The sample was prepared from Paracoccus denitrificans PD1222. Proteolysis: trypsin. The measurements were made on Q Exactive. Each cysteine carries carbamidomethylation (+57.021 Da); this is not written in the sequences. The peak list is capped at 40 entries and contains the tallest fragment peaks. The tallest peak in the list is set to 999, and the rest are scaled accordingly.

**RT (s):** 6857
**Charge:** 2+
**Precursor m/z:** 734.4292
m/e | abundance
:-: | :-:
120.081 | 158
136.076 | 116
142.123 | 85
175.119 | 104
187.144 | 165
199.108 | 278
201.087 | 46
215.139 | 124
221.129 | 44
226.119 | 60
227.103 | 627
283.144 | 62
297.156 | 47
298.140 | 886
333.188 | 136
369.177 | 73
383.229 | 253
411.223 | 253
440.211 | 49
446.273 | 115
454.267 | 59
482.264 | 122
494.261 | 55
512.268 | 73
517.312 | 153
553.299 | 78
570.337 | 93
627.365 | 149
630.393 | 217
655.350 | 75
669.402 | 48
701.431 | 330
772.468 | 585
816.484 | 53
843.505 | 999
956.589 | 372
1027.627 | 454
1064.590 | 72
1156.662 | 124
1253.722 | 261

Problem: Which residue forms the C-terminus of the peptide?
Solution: R (arginine).

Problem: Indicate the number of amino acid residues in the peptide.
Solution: Peptide length = 15 residues.

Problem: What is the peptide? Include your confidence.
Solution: LTPEAIAAALALGTR
Certainty: 99%

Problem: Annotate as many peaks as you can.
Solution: y1 at 175.119; a2 at 187.144; int. TP at 199.108; int. EA at 201.087; b2 at 215.139; int. PE at 227.103; int. PEA at 298.140; y3 at 333.188; int. PEAI at 411.223; y4 at 446.273; int. PEAIA at 482.264; b5-H2O at 494.261; b5 at 512.268; y5 at 517.312; int. PEAIAA at 553.299; y13 2+ at 627.365; y6 at 630.393; y7 at 701.431; y8 at 772.468; y9 at 843.505; y10 at 956.589; y11 at 1027.627; y12 at 1156.662; y13 at 1253.722

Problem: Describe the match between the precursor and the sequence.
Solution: By calculation the m/z is 734.4301, which means an error of -1.2 ppm.

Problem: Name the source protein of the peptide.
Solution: PfkB domain protein (Pden_2946, A1B686), residues 268 to 282.

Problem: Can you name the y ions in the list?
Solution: y1, y3, y4, y5, y6, y7, y8, y9, y10, y11, y12 and y13.